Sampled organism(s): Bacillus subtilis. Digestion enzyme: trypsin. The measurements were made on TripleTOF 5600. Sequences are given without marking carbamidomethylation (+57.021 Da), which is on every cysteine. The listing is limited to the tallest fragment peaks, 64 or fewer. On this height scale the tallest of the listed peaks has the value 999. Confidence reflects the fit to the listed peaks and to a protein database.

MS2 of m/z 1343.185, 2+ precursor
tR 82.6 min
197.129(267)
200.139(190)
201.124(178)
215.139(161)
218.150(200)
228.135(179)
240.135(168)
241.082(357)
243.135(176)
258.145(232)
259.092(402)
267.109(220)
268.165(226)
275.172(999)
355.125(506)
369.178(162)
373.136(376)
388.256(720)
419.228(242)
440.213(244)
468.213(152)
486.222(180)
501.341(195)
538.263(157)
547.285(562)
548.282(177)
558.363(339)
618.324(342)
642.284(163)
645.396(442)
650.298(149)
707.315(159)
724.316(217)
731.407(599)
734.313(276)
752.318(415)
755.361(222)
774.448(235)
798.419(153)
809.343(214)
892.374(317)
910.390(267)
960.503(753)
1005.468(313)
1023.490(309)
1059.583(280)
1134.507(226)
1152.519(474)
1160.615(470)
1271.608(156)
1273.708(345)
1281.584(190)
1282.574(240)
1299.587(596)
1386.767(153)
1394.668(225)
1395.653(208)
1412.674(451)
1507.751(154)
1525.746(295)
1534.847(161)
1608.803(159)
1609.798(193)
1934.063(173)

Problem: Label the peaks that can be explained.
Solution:
218.150,y2
275.172,y3
388.256,y4
501.341,y5
558.363,y6
645.396,y7
774.448,y8
960.503,y10
1059.583,y11
1160.615,y12
1273.708,y13
1386.767,y14
1934.063,y19
259.092,b2
373.136,b3
486.222,b4
752.318,b6
809.343,b7
910.390,b8
1023.490,b9
1152.519,b10
1299.587,b11
1412.674,b12
1525.746,b13
200.139,y2-H2O
201.124,y2-NH3
258.145,y3-NH3
241.082,b2-H2O
355.125,b3-H2O
468.213,b4-H2O
734.313,b6-H2O
892.374,b8-H2O
1005.468,b9-H2O
1134.507,b10-H2O
1281.584,b11-H2O
1282.574,b11-NH3
1394.668,b12-H2O
1395.653,b12-NH3
1507.751,b13-H2O
1608.803,b14-H2O
1609.798,b14-NH3
197.129,int TI-H2O
215.139,int TI
228.135,int NI
243.135,int IE
267.109,int EH

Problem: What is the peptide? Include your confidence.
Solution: EENIEHGTIEFIITVGEESGLIGAK, 0.99

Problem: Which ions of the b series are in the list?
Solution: b2, b3, b4, b6, b7, b8, b9, b10, b11, b12 and b13.